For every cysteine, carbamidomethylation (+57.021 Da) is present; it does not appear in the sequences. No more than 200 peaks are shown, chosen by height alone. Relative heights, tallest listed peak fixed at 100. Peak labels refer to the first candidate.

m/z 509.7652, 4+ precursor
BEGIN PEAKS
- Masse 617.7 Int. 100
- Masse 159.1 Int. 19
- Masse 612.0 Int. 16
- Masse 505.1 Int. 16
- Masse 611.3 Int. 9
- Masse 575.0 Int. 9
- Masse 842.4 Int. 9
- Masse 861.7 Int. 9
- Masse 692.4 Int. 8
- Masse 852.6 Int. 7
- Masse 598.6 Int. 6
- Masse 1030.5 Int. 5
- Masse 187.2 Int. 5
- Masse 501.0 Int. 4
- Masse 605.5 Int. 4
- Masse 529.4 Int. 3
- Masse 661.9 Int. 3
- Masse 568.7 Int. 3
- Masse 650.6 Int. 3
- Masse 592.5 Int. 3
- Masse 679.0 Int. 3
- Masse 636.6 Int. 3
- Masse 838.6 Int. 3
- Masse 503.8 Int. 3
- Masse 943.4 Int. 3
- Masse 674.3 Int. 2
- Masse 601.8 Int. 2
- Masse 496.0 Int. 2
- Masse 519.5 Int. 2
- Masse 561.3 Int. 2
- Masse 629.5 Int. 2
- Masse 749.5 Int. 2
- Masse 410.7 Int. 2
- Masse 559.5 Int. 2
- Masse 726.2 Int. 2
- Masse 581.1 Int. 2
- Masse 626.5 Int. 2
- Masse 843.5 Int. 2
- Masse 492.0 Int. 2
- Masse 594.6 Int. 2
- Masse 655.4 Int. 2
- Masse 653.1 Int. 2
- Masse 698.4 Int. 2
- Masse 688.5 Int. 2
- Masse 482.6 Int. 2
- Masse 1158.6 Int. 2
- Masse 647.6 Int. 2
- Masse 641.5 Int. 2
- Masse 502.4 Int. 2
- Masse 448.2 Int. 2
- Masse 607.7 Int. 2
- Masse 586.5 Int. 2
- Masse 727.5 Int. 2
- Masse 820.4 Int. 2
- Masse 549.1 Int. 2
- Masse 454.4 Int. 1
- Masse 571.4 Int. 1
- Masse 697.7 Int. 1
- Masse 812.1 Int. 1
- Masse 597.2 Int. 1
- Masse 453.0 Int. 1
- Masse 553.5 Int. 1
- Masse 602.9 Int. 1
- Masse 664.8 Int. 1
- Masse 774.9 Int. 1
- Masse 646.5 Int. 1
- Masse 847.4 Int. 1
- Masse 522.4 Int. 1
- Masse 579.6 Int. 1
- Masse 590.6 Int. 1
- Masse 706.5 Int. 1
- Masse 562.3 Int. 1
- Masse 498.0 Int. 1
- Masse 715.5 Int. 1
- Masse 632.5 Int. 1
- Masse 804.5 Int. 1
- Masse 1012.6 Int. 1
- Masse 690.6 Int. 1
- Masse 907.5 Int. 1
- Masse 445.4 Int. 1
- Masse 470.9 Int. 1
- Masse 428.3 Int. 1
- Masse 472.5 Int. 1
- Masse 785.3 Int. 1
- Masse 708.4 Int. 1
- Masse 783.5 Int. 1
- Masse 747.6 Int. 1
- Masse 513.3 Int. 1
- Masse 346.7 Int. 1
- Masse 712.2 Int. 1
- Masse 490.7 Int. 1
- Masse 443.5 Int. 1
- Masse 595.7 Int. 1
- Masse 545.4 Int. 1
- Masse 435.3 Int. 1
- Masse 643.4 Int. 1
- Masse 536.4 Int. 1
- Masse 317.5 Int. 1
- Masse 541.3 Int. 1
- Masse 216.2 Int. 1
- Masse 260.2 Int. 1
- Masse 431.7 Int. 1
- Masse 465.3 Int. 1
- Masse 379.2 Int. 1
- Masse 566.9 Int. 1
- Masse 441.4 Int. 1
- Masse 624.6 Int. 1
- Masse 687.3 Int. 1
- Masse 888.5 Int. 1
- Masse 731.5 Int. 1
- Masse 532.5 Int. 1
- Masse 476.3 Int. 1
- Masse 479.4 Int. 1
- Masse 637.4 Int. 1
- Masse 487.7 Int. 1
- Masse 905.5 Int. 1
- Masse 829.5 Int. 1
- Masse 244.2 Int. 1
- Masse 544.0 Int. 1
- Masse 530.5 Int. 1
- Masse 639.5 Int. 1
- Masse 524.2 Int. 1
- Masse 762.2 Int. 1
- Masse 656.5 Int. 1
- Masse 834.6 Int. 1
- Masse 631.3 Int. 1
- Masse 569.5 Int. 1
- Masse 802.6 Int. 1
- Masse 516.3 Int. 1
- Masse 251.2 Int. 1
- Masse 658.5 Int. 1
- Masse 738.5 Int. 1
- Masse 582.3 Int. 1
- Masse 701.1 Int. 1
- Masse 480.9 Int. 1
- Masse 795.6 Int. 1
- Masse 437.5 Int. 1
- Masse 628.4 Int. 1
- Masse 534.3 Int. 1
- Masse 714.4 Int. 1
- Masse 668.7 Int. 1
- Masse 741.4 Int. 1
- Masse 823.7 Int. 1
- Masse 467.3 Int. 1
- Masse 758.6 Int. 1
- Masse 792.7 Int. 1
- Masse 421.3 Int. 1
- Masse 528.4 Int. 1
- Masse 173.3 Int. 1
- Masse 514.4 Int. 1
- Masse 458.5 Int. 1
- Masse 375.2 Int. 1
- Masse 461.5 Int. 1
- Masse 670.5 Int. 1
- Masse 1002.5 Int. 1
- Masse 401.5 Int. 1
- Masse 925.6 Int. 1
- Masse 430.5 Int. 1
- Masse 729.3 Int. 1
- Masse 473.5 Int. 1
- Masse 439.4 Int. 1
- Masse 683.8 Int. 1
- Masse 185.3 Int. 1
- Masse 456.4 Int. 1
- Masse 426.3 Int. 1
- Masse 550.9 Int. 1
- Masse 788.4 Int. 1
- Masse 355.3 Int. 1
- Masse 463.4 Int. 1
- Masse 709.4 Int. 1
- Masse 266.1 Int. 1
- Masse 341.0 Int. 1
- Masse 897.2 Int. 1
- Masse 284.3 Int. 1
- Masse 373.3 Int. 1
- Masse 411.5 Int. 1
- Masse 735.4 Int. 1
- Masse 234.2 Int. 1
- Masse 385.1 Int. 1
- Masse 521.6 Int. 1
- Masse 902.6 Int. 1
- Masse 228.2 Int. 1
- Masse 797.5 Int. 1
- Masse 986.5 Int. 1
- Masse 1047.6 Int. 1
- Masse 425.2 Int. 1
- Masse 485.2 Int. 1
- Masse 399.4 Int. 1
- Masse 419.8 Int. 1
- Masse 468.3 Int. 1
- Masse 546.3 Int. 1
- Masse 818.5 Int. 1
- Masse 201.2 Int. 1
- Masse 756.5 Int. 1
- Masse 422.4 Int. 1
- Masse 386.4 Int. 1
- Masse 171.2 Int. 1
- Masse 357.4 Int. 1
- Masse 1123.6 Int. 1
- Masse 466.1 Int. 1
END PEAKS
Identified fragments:
529.4 y5
692.4 y6
410.7 y7 2+
505.1 y9 2+
861.7 y15 2+
575.0 y15 3+
598.6 y16 3+
617.7 y17 3+
650.6 y18 3+
187.2 b2
674.3 y6-H2O
852.6 y15-H2O 2+
159.1 a2
530.5 y5 isotope
Interpretation: SVGAVERLTDTSKYTGSHK
Match confidence: near certain
Monoisotopic mass: 2035.0334 Da
Bond coverage: 8 of 18
Source protein: Tubulin polymerization-promoting protein family member 3 (TPPP3, A0ABM5ETQ8)
Species: Pogona vitticeps
Observed mass: 2035.032 Da

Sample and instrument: The sample is from Pogona vitticeps. Tissue homogenized in RIPA buffer with protease inhibitors, trypsin digestion, nanoLC C18 60 min gradient, Orbitrap Fusion Lumos positive DDA, HCD with ion-trap MS2, label-free quantification, Mascot search. Protease used: trypsin. The mass spectrometer was Orbitrap Fusion Lumos. Low-resolution MS/MS; allow 0.5 m/z on fragment masses.